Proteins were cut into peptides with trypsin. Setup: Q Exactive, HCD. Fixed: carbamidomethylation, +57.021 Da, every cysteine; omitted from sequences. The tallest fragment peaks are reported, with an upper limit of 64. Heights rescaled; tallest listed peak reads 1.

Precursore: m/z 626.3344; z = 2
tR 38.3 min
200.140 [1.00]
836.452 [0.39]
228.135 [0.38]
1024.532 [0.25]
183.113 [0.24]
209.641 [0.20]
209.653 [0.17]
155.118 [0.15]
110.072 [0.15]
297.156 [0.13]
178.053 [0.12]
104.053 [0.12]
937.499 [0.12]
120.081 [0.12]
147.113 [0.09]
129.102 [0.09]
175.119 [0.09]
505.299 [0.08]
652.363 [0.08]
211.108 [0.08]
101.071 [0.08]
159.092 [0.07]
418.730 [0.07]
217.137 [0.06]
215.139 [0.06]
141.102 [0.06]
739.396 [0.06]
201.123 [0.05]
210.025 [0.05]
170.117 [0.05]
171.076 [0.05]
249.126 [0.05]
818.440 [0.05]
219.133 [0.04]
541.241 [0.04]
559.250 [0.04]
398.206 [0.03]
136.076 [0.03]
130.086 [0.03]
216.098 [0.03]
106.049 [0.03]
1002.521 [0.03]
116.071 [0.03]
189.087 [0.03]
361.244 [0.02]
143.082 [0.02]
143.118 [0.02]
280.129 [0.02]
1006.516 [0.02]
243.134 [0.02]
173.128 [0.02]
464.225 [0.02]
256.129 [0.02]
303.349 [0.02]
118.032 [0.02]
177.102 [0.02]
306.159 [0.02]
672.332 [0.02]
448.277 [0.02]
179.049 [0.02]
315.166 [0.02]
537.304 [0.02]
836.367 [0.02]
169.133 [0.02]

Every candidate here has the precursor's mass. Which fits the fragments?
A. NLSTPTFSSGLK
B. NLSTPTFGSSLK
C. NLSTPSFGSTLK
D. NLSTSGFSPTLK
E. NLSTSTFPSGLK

Select C (NLSTPSFGSTLK). Matched b and y ions: 8 for A, 8 for B, 12 for C, 8 for D and 7 for E.

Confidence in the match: 99%
Matched peaks:
m/z 120.081: imm F
m/z 129.102: y1-H2O
m/z 130.086: y1-NH3
m/z 147.113: y1
m/z 171.076: int(ST-H2O)
m/z 173.128: int(LS-CO)
m/z 183.113: int(LS-H2O)
m/z 189.087: int(ST)
m/z 200.140: a2
m/z 201.123: int(LS)
m/z 211.108: b2-NH3
m/z 215.139: int(TL)
m/z 228.135: b2
m/z 297.156: b3-H2O
m/z 315.166: b3
m/z 361.244: y3
m/z 398.206: b4-H2O
m/z 418.730: y8++
m/z 448.277: y4
m/z 505.299: y5
m/z 652.363: y6
m/z 739.396: y7
m/z 818.440: y8-H2O
m/z 836.452: y8
m/z 937.499: y9
m/z 1006.516: y10-H2O
m/z 1024.532: y10